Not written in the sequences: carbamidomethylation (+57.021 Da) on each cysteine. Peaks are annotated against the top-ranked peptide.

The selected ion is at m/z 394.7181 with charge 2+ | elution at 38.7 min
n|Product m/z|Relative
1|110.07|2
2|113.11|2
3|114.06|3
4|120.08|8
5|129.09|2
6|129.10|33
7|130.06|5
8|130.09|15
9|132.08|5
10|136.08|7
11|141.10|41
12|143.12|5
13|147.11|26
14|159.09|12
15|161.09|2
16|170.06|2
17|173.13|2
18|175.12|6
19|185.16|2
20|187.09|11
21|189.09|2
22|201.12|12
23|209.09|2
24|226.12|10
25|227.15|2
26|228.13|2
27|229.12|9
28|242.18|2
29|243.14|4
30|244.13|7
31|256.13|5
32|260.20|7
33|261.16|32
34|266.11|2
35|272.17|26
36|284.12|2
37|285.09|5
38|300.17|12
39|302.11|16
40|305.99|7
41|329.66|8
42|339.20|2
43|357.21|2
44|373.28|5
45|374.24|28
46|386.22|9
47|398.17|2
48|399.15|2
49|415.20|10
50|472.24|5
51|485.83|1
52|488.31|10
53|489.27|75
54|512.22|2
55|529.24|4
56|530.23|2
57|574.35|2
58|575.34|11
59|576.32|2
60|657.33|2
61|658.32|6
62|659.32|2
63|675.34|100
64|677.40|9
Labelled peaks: 147.11 y1, 261.16 y2, 374.24 y3, 489.27 y4, 675.34 y5, 300.17 b2, 415.20 b3, 129.10 y1-H2O, 130.09 y1-NH3, 243.14 y2-H2O, 244.13 y2-NH3, 357.21 y3-NH3, 472.24 y4-NH3, 658.32 y5-NH3, 329.66 y5-NH3 2+, 272.17 a2, 201.12 DI-CO internal, 228.13 IN internal, 229.12 DI internal, 302.11 WD internal, 529.24 WDIN internal, 159.09 imm(W)
ID: LWDINK (confidence 80%); alternatively IWDLNK (confidence 20%)

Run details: The sample material stems from Homo sapiens. Digestion protease: trypsin. Precursor fragmentation: HCD.